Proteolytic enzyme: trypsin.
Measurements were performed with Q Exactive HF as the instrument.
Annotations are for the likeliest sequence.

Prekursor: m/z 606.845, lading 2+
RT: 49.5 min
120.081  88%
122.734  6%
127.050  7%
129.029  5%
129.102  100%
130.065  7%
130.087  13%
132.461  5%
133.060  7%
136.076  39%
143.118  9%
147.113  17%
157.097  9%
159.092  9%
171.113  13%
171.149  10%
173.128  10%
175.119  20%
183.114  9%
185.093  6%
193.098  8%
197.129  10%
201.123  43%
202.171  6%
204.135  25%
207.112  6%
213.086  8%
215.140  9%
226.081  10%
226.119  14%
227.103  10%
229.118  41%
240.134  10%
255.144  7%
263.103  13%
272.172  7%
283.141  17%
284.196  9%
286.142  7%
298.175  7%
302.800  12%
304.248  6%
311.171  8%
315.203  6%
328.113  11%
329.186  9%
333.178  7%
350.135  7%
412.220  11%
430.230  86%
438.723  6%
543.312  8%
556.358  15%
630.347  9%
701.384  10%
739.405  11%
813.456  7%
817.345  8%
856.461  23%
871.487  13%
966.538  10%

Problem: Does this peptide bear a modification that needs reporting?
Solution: Modifications to report: none.

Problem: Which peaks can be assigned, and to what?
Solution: y1-H2O 129.10, y1-NH3 130.09, y1 147.11, a2 201.12, y2 204.14, b2 229.12, internal IGL 284.20, internal SIP 298.18, y3 333.18, y4-H2O 412.22, y4 430.23, y5 543.31, y6 630.35, y7 701.38, y9 871.49

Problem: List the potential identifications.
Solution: VEIGLASIPEGK - high, 99%

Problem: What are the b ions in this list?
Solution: b2.

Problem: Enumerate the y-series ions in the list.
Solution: y1, y2, y3, y4, y5, y6, y7 and y9.

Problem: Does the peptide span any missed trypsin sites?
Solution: None present.

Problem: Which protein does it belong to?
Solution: Cytochrome b-c1 complex subunit Rieske, mitochondrial (ALT_6878, A0AAN4PND3, Aspergillus lentulus), residues 117 to 128; it is shared, with other genes numbering 2.